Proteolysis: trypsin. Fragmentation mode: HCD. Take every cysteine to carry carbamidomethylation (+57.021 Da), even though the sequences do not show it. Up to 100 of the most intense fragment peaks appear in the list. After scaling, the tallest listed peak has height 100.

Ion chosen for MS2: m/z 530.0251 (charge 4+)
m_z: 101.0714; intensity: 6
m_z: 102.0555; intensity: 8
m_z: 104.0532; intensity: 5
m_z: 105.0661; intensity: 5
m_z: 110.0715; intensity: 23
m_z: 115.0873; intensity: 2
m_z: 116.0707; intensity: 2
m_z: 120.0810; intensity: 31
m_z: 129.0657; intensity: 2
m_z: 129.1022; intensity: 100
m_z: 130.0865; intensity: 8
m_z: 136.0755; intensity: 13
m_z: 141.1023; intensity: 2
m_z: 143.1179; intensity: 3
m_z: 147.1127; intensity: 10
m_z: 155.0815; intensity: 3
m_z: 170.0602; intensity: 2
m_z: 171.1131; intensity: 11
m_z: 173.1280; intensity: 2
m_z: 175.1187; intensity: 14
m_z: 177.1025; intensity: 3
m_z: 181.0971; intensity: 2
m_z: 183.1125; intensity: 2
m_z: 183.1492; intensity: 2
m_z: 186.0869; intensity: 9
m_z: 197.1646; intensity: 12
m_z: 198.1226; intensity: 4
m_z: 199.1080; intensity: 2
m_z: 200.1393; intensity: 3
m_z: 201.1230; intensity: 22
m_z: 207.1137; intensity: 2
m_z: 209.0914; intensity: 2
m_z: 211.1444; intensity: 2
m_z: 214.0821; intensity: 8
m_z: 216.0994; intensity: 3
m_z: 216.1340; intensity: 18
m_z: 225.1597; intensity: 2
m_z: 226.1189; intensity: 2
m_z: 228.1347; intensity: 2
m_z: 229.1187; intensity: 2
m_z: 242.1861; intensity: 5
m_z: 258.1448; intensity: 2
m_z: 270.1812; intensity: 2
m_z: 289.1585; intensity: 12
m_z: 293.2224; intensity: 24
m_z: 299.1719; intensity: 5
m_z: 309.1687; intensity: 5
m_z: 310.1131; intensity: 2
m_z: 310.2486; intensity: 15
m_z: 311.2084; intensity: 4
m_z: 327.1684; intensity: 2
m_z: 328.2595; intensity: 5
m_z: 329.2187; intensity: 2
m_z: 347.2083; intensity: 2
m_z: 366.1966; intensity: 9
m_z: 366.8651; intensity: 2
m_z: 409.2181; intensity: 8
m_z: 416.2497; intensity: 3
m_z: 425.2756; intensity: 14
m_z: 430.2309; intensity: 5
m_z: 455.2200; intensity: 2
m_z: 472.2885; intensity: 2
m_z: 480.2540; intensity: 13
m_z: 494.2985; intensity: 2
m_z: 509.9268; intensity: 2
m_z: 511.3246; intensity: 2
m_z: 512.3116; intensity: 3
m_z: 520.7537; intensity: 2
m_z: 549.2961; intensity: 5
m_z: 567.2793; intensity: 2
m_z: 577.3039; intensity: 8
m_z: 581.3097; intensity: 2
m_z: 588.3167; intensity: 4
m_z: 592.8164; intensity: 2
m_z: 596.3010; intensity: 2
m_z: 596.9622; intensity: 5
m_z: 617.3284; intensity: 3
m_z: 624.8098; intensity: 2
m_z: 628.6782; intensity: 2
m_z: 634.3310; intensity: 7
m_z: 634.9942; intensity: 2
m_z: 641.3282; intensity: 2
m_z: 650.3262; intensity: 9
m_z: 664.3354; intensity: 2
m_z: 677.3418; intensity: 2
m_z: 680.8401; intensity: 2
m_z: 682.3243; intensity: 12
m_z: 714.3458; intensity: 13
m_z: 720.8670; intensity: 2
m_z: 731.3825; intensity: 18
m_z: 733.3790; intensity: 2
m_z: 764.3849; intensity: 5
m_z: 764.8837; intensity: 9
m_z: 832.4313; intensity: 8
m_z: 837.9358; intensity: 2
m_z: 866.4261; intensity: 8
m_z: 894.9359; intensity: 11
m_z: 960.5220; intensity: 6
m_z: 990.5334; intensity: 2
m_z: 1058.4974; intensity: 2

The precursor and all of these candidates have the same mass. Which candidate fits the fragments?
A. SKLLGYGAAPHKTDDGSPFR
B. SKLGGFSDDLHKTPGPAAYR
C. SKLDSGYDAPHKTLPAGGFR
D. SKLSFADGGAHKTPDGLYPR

Option: B; peptide: SKLGGFSDDLHKTPGPAAYR. Counting the matched b and y ions gives 7 for A, 19 for B, 7 for C and 8 for D.

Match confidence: confident, 99%
Annotated peaks: Imm-F at 120.08 | Imm-H at 110.07 | y7+ at 731.38 | b2+ at 216.13 | y1+ at 175.12 | y4+ at 480.25 | Imm-Y at 136.08 | y5++ at 289.16 | y17++ at 894.94 | y14++ iso1 at 764.88 | y7++ at 366.20 | y3+ at 409.22 | y5+ at 577.30 | y8+ at 832.43 | y16++ at 866.43 | y6+ at 634.33 | y9+ at 960.52 | y10++ at 549.30 | y14++ at 764.38 | y17+++ at 596.96 | b3-H2O+ at 311.21 | b2-H2O+ at 198.12 | int LGG at 228.13 | b14-H2O++ at 733.38 | int GPA at 226.12 | b2-NH3+ at 199.11 | y13++ at 720.87 | b3+ at 329.22 | y14+++ at 509.93